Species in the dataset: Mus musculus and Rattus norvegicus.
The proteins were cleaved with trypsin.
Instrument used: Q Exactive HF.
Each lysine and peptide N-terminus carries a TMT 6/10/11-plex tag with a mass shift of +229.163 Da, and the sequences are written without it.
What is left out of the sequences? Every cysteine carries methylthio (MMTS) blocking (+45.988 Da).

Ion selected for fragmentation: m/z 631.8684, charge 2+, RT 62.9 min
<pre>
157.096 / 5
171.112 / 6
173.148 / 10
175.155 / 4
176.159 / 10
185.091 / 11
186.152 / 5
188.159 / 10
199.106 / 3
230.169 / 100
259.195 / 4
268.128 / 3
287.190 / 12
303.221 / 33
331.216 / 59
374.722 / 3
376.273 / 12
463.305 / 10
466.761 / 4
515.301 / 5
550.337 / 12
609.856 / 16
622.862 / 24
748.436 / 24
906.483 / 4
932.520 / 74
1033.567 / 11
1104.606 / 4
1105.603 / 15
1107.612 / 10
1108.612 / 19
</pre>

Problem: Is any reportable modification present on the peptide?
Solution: The answer is no.

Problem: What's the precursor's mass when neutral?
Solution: It is 1261.722 Da, since (m/z − 1.00728) × 2 gives that value.

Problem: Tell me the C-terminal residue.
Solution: Lysine, i.e. K.

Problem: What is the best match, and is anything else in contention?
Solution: TPSPTSSK (prob. 98%)

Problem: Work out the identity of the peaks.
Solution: 157.096 int PS-CO | 171.112 int PT-CO | 185.091 int PS | 199.106 int PT | 230.169 intact tag | 303.221 a1 | 331.216 b1 | 374.722 y5++ | 376.273 y1 | 463.305 y2 | 466.761 y7++ | 515.301 b3 | 550.337 y3 | 622.862 p-H2O++ | 748.436 y5 | 932.520 y7

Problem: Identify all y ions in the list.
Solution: y1, y2, y3, y5 and y7.